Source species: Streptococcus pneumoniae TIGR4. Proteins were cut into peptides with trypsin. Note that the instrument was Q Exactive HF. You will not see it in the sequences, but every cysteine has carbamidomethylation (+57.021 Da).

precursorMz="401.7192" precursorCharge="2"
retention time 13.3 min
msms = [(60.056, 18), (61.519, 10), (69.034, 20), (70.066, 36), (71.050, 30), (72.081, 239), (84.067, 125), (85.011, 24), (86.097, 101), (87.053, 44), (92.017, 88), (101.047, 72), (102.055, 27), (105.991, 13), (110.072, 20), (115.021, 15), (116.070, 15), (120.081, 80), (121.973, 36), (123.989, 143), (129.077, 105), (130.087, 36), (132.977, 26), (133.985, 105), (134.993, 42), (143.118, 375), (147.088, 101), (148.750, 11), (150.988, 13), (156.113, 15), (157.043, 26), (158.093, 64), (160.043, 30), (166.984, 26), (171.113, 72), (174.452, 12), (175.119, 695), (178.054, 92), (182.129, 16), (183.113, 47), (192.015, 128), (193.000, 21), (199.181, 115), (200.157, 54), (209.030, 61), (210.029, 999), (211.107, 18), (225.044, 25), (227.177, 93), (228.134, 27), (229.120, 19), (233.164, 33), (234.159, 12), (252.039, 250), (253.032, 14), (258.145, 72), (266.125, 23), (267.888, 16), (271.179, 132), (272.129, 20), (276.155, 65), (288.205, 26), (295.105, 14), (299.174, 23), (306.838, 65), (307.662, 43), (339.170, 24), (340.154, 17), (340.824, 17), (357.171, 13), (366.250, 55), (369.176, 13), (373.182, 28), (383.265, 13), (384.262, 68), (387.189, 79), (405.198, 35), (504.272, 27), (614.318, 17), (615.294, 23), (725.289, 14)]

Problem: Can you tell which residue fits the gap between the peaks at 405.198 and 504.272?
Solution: Observed difference: 99.074. Matching residue: valine (V). Residue mass: 99.068.

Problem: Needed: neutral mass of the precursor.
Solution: 801.424 Da, the result of (m/z minus 1.00728) times 2.

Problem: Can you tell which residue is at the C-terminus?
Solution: Lysine, symbol K.

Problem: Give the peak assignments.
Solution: immonium V 72.081; immonium E 102.055; y1-NH3 130.087; a2 143.118; b2 171.113; y2-H2O 258.145; a3 271.179; y2 276.155; b3 299.174; y5-H2O++ 307.662; y3-H2O 387.189; y3 405.198; y4 504.272; y5-H2O 614.318; y5-NH3 615.294

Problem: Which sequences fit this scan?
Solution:
1. AVQVEEK	0.90

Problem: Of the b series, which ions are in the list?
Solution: b2 and b3.

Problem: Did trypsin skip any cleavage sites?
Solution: No missed cleavages.